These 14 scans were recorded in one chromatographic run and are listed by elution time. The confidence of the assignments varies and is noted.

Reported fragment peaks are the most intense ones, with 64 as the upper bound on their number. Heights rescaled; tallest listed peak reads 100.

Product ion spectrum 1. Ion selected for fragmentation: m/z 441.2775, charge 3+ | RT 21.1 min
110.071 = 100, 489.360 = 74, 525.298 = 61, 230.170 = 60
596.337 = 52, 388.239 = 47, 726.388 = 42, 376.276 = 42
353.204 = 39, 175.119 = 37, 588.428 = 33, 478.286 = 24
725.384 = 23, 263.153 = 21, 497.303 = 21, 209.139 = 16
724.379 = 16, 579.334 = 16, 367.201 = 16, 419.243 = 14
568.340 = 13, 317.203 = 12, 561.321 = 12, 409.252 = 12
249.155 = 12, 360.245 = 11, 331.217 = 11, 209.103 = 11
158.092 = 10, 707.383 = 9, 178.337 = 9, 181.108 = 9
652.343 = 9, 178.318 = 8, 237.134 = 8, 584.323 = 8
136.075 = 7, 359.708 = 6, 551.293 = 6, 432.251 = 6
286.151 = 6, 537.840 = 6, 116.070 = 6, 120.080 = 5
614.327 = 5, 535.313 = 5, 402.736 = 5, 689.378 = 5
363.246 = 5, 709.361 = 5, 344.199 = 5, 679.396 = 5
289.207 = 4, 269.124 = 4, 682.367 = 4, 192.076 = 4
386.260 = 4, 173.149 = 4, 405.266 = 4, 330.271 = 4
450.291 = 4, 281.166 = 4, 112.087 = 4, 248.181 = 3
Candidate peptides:
1) [TMT6plex]-SAHAHVLK[TMT6plex] isolated at M+1: 0.99
Backbone bonds with an ion: 7 of 7
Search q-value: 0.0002
Observed mass: 1320.811 Da (M+1 peak)
Assigned peaks:
* 110.071 = imm H
* 181.108 = AH-CO internal
* 209.103 = AH internal
* 209.139 = HV-CO internal
* 230.170 = whole tag
* 237.134 = HV internal
* 263.153 = b3^2
* 289.207 = a1
* 317.203 = b1
* 360.245 = a2
* 363.246 = y4^2
* 367.201 = b5^2
* 376.276 = y1
* 388.239 = b2
* 489.360 = y2
* 497.303 = a3
* 525.298 = b3
* 568.340 = a4
* 588.428 = y3
* 596.337 = b4

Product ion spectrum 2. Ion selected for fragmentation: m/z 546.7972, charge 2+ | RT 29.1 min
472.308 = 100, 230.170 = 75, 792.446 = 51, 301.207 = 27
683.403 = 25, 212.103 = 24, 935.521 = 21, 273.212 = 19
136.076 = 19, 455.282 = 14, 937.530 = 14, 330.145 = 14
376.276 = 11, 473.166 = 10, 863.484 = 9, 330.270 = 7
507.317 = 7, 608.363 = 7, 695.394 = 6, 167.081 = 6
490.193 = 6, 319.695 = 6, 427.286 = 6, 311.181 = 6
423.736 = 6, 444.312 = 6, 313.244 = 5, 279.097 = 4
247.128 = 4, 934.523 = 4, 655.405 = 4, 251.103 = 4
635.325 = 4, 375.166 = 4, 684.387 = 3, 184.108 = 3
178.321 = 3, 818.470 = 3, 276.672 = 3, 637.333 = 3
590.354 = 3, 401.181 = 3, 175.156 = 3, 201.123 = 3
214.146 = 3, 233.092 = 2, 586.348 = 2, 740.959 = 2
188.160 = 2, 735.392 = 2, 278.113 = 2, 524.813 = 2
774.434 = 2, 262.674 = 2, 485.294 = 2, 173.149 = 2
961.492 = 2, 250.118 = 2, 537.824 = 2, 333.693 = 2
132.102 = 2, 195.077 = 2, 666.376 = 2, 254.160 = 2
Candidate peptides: unidentified
Observed mass: 1091.580 Da

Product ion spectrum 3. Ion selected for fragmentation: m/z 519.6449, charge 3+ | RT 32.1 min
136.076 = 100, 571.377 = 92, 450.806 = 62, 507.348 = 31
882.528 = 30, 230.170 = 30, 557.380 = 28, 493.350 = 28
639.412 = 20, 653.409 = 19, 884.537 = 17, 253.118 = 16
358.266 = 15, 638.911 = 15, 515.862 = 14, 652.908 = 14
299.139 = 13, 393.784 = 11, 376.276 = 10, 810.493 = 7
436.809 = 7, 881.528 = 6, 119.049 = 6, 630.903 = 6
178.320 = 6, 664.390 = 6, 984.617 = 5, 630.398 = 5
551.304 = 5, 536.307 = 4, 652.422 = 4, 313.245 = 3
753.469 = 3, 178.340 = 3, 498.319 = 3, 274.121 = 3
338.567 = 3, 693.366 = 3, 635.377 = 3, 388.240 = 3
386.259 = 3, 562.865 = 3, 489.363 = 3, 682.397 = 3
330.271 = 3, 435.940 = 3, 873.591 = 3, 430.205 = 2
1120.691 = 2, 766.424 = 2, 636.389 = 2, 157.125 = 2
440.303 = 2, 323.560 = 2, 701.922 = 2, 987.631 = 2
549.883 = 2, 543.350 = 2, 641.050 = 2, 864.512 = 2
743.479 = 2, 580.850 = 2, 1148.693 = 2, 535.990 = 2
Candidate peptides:
1) [TMT6plex]-KK[TMT6plex]ANLQYYA: 0.65
Observed mass: 1555.913 Da
Assigned peaks:
* 136.076 = imm Y
* 230.170 = whole tag
* 253.118 = y2
* 330.271 = a1
* 358.266 = b1
* 393.784 = b3^2
* 450.806 = b4^2
* 507.348 = b5^2
* 562.865 = b6-NH3^2
* 571.377 = b6^2
* 652.908 = b7^2
* 653.409 = b7^2 13C

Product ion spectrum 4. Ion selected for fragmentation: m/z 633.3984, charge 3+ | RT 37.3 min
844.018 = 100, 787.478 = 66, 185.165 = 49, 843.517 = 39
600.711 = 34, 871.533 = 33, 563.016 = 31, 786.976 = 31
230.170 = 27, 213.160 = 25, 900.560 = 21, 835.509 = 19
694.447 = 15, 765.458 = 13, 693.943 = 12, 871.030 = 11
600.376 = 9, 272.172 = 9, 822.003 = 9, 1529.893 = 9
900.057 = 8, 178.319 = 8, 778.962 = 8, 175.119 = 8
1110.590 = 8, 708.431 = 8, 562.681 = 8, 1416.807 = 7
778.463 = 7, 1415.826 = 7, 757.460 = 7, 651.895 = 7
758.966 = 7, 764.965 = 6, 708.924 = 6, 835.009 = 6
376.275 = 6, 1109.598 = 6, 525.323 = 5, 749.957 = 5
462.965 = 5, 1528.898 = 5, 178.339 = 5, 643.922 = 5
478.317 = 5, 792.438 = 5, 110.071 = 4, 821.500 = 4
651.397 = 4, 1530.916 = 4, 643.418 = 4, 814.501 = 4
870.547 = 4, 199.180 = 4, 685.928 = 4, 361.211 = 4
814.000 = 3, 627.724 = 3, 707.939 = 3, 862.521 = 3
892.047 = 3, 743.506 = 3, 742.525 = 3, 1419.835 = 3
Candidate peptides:
1) VLLGETGK[TMT6plex]EK[TMT6plex]LPR: 0.99
Backbone bonds with an ion: 8 of 12
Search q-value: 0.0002
Observed mass: 1897.173 Da
Assigned peaks:
* 175.119 = y1
* 185.165 = a2
* 213.160 = b2
* 230.170 = whole tag
* 272.172 = y2
* 562.681 = y11^3
* 600.376 = y12^3
* 627.724 = precursor-NH3^3
* 643.418 = y7^2
* 643.922 = y7^2 13C
* 693.943 = y8^2
* 694.447 = y8^2 13C
* 749.957 = y9-NH3^2
* 757.460 = b10^2
* 778.463 = y10-NH3^2
* 778.962 = y10-NH3^2 13C
* 786.976 = y10^2
* 814.000 = b11^2
* 814.501 = b11^2 13C
* 835.009 = y11-NH3^2
* 843.517 = y11^2
* 900.057 = y12^2

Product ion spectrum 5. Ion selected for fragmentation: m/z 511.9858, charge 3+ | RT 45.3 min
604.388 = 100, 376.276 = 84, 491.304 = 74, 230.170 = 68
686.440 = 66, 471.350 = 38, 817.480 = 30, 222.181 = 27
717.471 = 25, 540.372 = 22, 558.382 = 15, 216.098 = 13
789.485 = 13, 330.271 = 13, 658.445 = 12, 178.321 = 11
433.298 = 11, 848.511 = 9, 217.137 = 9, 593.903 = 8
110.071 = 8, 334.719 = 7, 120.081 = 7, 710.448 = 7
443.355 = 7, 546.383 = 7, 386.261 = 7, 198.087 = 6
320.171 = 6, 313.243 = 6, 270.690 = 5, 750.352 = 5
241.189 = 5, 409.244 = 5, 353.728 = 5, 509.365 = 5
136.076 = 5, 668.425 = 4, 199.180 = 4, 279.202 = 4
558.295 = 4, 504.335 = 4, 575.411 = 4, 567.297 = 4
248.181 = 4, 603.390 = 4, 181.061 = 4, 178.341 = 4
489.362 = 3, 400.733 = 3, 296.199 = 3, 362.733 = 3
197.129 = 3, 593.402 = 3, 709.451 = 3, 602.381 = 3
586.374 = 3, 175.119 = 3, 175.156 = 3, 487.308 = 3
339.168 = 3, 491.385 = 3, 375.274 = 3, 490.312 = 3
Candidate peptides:
1) K[TMT6plex]LSQMILDK[TMT6plex]: 0.98
Backbone bonds with an ion: 7 of 8
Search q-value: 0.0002
Observed mass: 1532.936 Da
Assigned peaks:
* 198.087 = SQ-H2O internal
* 216.098 = SQ internal
* 230.170 = whole tag
* 270.690 = b3-H2O^2
* 330.271 = a1
* 334.719 = b4-H2O^2
* 376.276 = y1
* 400.733 = b5-NH3^2
* 409.244 = b5^2
* 443.355 = a2
* 471.350 = b2
* 491.304 = y2
* 540.372 = b3-H2O
* 558.382 = b3
* 586.374 = y3-H2O
* 604.388 = y3
* 658.445 = a4
* 668.425 = b4-H2O
* 686.440 = b4
* 717.471 = y4
* 789.485 = a5
* 817.480 = b5
* 848.511 = y5

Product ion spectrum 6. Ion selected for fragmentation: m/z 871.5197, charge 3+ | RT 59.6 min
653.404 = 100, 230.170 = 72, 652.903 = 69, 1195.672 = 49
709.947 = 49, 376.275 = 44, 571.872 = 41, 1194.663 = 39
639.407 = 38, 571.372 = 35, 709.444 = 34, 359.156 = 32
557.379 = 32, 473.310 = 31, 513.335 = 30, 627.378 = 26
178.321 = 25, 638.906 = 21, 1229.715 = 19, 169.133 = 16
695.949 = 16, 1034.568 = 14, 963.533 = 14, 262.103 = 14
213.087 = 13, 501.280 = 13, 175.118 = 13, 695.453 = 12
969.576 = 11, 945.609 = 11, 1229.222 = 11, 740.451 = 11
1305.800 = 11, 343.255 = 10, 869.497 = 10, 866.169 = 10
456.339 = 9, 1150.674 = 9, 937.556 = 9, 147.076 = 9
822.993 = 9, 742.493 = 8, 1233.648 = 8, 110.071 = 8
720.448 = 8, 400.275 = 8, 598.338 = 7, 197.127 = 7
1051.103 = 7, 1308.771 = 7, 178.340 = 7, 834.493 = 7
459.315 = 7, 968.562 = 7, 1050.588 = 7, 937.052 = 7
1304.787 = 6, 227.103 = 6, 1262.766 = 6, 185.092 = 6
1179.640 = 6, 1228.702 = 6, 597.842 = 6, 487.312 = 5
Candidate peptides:
1) [TMT6plex]-GISTK[TMT6plex]PVYIPEVELNHK[TMT6plex] isolated at M+1: 0.99
Backbone bonds with an ion: 12 of 16
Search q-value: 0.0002
Observed mass: 2611.537 Da (M+1 peak)
Assigned peaks:
* 110.071 = imm H
* 230.170 = whole tag
* 376.275 = y1
* 400.275 = b2
* 459.315 = a3
* 473.310 = b5^2
* 487.312 = b3
* 513.335 = y2
* 571.372 = b7^2
* 571.872 = b7^2 13C
* 597.842 = y8^2
* 598.338 = y8^2 13C
* 627.378 = y3
* 652.903 = b8^2
* 653.404 = b8^2 13C
* 709.444 = b9^2
* 709.947 = b9^2 13C
* 740.451 = y4
* 869.497 = y5
* 945.609 = b5
* 968.562 = y6
* 1194.663 = y8
* 1195.672 = y8 13C
* 1304.787 = b8
* 1305.800 = b8 13C

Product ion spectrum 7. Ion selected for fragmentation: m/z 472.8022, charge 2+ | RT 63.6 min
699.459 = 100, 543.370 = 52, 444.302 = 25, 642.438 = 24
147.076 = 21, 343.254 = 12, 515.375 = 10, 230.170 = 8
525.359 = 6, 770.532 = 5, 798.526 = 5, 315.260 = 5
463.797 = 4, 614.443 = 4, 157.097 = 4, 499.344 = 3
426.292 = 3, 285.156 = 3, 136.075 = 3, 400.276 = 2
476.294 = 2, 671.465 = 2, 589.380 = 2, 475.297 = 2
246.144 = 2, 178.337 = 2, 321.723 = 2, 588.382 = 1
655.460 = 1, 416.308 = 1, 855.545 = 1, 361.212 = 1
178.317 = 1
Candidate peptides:
1) [TMT6plex]-ITVVGVGA: 0.99
Backbone bonds with an ion: 7 of 7
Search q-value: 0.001
Observed mass: 943.590 Da
Assigned peaks:
* 147.076 = y2
* 157.097 = VG internal
* 230.170 = whole tag
* 246.144 = y3
* 285.156 = y4-H2O
* 315.260 = a1
* 343.254 = b1
* 416.308 = a2
* 426.292 = b2-H2O
* 444.302 = b2
* 463.797 = precursor-H2O^2
* 515.375 = a3
* 525.359 = b3-H2O
* 543.370 = b3
* 614.443 = a4
* 642.438 = b4
* 671.465 = a5
* 699.459 = b5
* 770.532 = a6
* 798.526 = b6
* 855.545 = b7

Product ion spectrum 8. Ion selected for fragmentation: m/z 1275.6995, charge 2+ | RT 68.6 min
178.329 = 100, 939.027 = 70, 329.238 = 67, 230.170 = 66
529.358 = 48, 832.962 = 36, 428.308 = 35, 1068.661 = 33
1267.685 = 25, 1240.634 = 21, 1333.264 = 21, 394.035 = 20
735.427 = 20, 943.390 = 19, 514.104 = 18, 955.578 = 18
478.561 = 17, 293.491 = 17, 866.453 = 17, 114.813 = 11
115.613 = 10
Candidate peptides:
1) [TMT6plex]-VVTLQGQIIEQSGTMTGGGSK[TMT6plex] isolated at M+1: 0.80
2) [TMT6plex]-VVTLQGQIIEQ[Deamidated]SGTMTGGGSK[TMT6plex]: 0.10
Observed mass: 2549.384 Da (M+1 peak)
Assigned peaks, assuming the first:
* 230.170 = whole tag
* 329.238 = b1
* 428.308 = b2
* 529.358 = b3
* 735.427 = y6
* 866.453 = y7
* 955.578 = b7
* 1068.661 = b8

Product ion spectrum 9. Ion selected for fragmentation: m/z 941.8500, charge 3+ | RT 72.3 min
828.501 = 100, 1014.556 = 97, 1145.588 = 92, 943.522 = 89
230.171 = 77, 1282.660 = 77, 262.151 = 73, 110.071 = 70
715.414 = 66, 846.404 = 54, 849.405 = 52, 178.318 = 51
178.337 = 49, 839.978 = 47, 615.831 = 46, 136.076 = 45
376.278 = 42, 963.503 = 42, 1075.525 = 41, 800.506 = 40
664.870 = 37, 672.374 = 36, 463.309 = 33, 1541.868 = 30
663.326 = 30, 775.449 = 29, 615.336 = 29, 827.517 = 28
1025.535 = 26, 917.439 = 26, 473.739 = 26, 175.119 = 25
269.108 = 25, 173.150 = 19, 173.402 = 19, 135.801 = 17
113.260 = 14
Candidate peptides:
1) YQGK[TMT6plex]ADAPVALVVHMAPASVLVDSR: 0.90
Backbone bonds with an ion: 9 of 24
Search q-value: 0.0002
Observed mass: 2822.528 Da
Assigned peaks:
* 110.071 = imm H
* 136.076 = imm Y
* 175.119 = y1
* 230.171 = whole tag
* 262.151 = y2
* 269.108 = HM internal
* 473.739 = b7-NH3^2
* 615.831 = b10^2
* 672.374 = b11^2
* 839.978 = b14^2
* 943.522 = y9
* 963.503 = b7
* 1014.556 = y10
* 1145.588 = y11
* 1282.660 = y12
* 1541.868 = b13

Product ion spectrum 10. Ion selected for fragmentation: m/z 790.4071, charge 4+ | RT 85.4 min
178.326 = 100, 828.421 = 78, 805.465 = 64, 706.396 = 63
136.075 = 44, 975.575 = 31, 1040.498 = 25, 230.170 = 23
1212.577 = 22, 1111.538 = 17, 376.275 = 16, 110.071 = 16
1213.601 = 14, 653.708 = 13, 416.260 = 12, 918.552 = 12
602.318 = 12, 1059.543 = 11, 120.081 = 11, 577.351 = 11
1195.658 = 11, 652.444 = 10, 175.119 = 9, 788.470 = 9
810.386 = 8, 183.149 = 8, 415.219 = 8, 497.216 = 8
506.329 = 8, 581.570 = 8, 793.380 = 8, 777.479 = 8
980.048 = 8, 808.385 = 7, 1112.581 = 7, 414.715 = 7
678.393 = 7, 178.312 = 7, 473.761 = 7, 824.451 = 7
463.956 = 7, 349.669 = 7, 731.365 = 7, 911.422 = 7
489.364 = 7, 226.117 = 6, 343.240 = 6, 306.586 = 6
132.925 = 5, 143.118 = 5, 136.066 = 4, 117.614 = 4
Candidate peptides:
1) [TMT6plex]-IYAEVLGYGLSGDAGHITAPDPEGEGALR isolated at M+1: 0.99
Backbone bonds with an ion: 14 of 28
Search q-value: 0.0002
Observed mass: 3157.599 Da (M+1 peak)
Assigned peaks:
* 110.071 = imm H
* 136.075 = imm Y
* 175.119 = y1
* 230.170 = whole tag
* 414.715 = y8^2
* 415.219 = y8^2 13C
* 416.260 = y4
* 577.351 = b3
* 602.318 = y6
* 706.396 = b4
* 731.365 = y7
* 805.465 = b5
* 828.421 = y8
* 918.552 = b6
* 975.575 = b7
* 1040.498 = y10
* 1059.543 = b19^2
* 1111.538 = y11
* 1195.658 = b9
* 1212.577 = y12

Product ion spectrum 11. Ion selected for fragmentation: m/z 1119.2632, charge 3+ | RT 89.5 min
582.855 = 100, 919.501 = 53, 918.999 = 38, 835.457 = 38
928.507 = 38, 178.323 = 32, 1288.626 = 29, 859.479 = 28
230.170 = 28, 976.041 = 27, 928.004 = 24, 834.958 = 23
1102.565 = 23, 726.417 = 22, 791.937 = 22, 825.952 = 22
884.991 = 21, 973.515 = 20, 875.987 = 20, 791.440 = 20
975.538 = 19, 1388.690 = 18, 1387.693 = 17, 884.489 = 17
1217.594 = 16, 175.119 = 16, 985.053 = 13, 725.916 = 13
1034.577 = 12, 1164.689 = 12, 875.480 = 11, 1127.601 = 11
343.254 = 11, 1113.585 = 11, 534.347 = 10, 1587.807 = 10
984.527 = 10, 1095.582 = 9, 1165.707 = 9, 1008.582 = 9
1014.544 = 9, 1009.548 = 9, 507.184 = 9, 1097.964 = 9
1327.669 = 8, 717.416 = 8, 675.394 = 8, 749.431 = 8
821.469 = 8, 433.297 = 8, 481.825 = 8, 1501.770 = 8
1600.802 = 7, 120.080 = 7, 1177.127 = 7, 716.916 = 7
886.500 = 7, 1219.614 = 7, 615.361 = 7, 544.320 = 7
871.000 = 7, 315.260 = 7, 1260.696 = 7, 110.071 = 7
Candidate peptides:
1) [TMT6plex]-LYK[TMT6plex]VSN[Deamidated]GAGTMSVSLVADENPFAQGALR isolated at M+1: 0.90
Backbone bonds with an ion: 18 of 27
Observed mass: 3354.768 Da (M+1 peak)
Assigned peaks:
* 120.080 = imm F
* 175.119 = y1
* 230.170 = whole tag
* 315.260 = a1
* 343.254 = b1
* 481.825 = b4^2
* 544.320 = y5
* 582.855 = b6^2
* 615.361 = y6
* 675.394 = b9^2
* 716.916 = b10-H2O^2
* 717.416 = b10-H2O^2 13C
* 725.916 = b10^2
* 726.417 = b10^2 13C
* 791.440 = b11^2
* 791.937 = b11^2 13C
* 825.952 = b12-H2O^2
* 834.958 = b12^2
* 835.457 = b12^2 13C
* 859.479 = y8
* 875.480 = b13-H2O^2
* 875.987 = b13-H2O^2 13C
* 884.489 = b13^2
* 884.991 = b13^2 13C
* 918.999 = b14-H2O^2
* 919.501 = b14-H2O^2 13C
* 928.004 = b14^2
* 928.507 = b14^2 13C
* 973.515 = y9
* 975.538 = b15-H2O^2
* 976.041 = b15-NH3^2
* 1102.565 = y10
* 1217.594 = y11
* 1288.626 = y12
* 1387.693 = y13
* 1388.690 = y13 13C
* 1587.807 = y15

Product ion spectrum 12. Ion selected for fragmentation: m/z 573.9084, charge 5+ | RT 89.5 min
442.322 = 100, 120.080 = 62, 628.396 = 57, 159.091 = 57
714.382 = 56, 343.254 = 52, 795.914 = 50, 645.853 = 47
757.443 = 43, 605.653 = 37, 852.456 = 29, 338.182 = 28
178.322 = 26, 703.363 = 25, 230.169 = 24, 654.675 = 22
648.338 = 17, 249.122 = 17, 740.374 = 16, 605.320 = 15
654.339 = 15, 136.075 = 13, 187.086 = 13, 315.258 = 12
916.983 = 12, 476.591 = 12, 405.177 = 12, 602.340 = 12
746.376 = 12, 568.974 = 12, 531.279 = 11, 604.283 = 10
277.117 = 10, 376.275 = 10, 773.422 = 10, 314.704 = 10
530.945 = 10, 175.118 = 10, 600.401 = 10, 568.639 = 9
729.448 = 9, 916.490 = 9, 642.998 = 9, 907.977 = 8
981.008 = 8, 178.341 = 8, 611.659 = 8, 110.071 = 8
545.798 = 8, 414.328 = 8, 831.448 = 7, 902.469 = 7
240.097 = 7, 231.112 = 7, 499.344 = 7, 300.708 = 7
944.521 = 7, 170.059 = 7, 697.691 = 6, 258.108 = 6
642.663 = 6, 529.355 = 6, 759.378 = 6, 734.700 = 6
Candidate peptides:
1) [TMT6plex]-IVWEFEQLYHSLK[TMT6plex]EHEYR isolated at M+1: 0.99
Backbone bonds with an ion: 15 of 17
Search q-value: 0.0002
Observed mass: 2864.506 Da (M+1 peak)
Assigned peaks:
* 110.071 = imm H
* 120.080 = imm F
* 136.075 = imm Y
* 159.091 = imm W
* 175.118 = y1
* 230.169 = whole tag
* 240.097 = EQ-H2O internal
* 249.122 = EF-CO internal
* 258.108 = EQ internal
* 277.117 = EF internal
* 315.258 = a1
* 338.182 = y2
* 343.254 = b1
* 405.177 = FEQ internal
* 414.328 = a2
* 442.322 = b2
* 476.591 = y9^3
* 530.945 = y10^3
* 531.279 = y10^3 13C
* 545.798 = y6^2
* 568.639 = y11^3
* 568.974 = y11^3 13C
* 600.401 = a3
* 602.340 = y7^2
* 604.283 = y4
* 628.396 = b3
* 645.853 = y8^2
* 654.339 = y13^3
* 654.675 = y13^3 13C
* 703.363 = y14^3
* 714.382 = y9^2
* 729.448 = a4
* 746.376 = y15^3
* 757.443 = b4
* 795.914 = y10^2
* 852.456 = y11^2
* 907.977 = y12-NH3^2
* 916.490 = y12^2
* 916.983 = y12^2 13C
* 981.008 = y13^2

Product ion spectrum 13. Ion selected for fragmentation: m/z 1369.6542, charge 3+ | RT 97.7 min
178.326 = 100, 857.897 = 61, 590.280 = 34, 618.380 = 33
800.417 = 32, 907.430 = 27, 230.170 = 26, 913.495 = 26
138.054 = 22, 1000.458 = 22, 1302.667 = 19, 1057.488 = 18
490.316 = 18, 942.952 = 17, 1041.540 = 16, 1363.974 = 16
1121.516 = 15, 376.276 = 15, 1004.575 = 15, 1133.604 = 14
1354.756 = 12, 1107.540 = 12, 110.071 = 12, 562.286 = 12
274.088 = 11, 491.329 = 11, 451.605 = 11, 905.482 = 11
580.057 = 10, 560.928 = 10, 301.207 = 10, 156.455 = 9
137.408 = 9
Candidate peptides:
1) [TMT6plex]-AC[Carbamidomethyl]EPIIQNFC[Carbamidomethyl]HDVADNQIDSGDLMEC[Carbamidomethyl]LIQNK[TMT6plex] isolated at M+1: 0.99
Backbone bonds with an ion: 16 of 30
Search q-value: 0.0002
Observed mass: 4105.941 Da (M+1 peak)
Assigned peaks:
* 110.071 = imm H
* 230.170 = whole tag
* 301.207 = b1
* 376.276 = y1
* 490.316 = y2
* 562.286 = a3
* 590.280 = b3
* 618.380 = y3
* 800.417 = b5
* 857.897 = b12^2
* 907.430 = b13^2
* 913.495 = b6
* 942.952 = b14^2
* 1000.458 = b15^2
* 1004.575 = y6
* 1057.488 = b16^2
* 1121.516 = b17^2
* 1133.604 = y7
* 1302.667 = b9

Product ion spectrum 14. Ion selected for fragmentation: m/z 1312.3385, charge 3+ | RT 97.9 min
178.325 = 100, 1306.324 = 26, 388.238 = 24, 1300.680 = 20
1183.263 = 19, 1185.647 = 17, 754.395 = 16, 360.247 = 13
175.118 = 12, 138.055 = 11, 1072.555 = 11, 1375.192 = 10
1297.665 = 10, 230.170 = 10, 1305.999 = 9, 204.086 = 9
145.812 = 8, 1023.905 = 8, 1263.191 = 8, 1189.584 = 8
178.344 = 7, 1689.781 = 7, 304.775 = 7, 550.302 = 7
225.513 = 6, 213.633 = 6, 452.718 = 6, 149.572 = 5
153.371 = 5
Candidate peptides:
1) [TMT6plex]-GTPGPDSSGSLGSGEFTGVK[TMT6plex]ELDDISQEIAQLQR isolated at M+1: 0.60
Observed mass: 3933.994 Da (M+1 peak)
Assigned peaks:
* 175.118 = y1
* 230.170 = whole tag
* 360.247 = a2
* 388.238 = b2
* 754.395 = b6
* 1072.555 = y9
* 1185.647 = y10
* 1300.680 = y11
* 1305.999 = precursor-H2O^3
* 1306.324 = precursor-NH3^3
* 1375.192 = b24^2

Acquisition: The origin of the sample is Homo sapiens. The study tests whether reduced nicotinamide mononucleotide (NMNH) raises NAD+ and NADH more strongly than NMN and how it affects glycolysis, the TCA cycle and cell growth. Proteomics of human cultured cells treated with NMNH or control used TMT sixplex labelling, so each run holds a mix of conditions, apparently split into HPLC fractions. Recorded for this sample: material: cultured cells. The digestion used trypsin. MS instrument: Orbitrap Fusion Lumos | fragmentation: HCD.